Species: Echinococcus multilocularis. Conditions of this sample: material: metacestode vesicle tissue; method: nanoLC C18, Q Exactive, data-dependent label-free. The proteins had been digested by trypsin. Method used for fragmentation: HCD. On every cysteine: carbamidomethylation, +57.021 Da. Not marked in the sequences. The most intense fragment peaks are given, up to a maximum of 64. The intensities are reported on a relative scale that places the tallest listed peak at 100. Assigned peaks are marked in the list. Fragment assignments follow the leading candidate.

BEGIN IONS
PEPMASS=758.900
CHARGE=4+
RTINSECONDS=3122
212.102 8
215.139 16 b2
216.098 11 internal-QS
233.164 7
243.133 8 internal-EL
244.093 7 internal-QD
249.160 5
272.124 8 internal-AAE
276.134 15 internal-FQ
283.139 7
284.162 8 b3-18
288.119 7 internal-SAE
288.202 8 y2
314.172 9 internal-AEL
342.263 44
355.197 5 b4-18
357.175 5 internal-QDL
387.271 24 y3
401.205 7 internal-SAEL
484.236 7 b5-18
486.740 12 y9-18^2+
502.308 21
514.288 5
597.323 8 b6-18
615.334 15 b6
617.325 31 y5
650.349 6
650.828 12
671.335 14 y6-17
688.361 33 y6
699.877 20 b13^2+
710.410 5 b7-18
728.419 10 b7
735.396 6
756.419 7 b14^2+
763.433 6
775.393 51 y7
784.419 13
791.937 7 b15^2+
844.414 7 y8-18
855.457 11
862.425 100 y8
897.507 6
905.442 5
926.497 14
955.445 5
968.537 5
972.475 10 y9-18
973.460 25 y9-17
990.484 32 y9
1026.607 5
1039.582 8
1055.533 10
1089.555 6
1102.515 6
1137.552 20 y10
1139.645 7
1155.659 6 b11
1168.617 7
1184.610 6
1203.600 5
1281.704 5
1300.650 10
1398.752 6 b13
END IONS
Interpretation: LTSAELLGKLEQDLAAELFQSSADDVLR
How sure: 99%
Mods: none | Elemental formula: C132H218N34O47 | Intensity explained: 68% | Cleavages seen: 15 of 27 | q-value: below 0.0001 | Protein: Endophilin B2 (EmuJ_000060900, A0A087VXH4) | Residues: 87-114 | Species: Echinococcus multilocularis | Precursor neutral mass: 3031.571 Da | Stretches of unproven order: L1-T2, S3-L6, G8-E11, Q12-D13, A16-L18, L27-R28